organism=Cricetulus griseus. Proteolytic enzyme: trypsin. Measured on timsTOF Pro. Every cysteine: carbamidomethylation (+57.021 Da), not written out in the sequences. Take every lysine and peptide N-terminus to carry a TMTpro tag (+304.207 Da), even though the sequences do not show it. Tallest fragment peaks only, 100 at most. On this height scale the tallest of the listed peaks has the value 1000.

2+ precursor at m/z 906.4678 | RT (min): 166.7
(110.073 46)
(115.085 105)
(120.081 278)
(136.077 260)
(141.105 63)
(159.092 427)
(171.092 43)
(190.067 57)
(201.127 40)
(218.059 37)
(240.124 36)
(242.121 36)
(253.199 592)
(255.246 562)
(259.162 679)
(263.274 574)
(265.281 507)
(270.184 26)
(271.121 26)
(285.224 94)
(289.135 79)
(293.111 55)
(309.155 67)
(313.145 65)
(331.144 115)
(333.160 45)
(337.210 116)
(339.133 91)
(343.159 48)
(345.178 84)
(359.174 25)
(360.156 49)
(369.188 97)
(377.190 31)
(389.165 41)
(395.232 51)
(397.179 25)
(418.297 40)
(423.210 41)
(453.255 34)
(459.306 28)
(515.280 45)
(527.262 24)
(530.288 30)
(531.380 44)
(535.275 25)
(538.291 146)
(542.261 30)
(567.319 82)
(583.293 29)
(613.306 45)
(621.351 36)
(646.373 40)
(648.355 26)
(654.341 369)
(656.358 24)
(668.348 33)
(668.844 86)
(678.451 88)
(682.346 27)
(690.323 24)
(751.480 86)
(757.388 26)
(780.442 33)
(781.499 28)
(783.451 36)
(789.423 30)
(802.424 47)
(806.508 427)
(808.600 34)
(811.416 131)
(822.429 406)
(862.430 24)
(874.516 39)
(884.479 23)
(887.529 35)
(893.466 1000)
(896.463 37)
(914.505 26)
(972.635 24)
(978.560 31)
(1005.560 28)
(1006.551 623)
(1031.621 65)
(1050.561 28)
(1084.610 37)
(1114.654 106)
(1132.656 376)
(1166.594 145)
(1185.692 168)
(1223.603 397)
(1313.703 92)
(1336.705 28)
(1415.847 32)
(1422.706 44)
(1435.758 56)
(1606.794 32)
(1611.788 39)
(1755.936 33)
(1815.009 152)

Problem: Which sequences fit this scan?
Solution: AYDPAALCGLVWTA
ID confidence: 99%
Alternative assignments: none in contention

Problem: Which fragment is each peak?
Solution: 654.341 [b3] | 822.429 [b5] | 893.466 [b6] | 1006.551 [b7] | 1166.594 [b8] | 1223.603 [b9] | 1435.758 [b11] | 359.174 [y3-H2O] | 978.560 [a7] | 331.144 [LCG internal] | 136.077 [imm. Y] | 159.092 [imm. W]

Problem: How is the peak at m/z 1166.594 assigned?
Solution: You are looking at b8 at m/z 1166.594, which corresponds to the first 8 residues (AYDPAALC), charge 1+.